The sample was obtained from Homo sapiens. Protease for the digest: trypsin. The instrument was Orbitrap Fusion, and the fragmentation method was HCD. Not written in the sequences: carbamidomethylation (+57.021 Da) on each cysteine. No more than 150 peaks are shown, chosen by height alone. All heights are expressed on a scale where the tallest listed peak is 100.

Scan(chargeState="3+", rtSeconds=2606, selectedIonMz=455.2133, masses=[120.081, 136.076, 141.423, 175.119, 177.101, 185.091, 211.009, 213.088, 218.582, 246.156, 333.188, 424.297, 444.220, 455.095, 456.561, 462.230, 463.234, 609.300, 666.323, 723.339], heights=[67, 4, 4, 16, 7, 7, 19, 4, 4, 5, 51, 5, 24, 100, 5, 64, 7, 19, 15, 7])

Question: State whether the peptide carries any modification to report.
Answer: No modifications to list.

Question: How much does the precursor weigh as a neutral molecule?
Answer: Evaluating 3 × (m/z − 1.00728) gives 1362.618 Da.

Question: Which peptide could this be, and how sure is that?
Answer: DPLNNSGGFESAR
ID confidence: 99%
Alternatives: none close

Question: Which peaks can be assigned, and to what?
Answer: 175.119: y(1), 246.156: y(2), 333.188: y(3), 462.230: y(4), 609.300: y(5), 666.323: y(6), 723.339: y(7), 213.088: b(2), 444.220: y(4)-H2O, 185.091: a(2), 120.081: immonium F, 463.234: y(4) isotope

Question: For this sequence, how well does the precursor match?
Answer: Error +1.2 ppm vs. calculated m/z 455.2127.

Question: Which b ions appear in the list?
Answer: b2.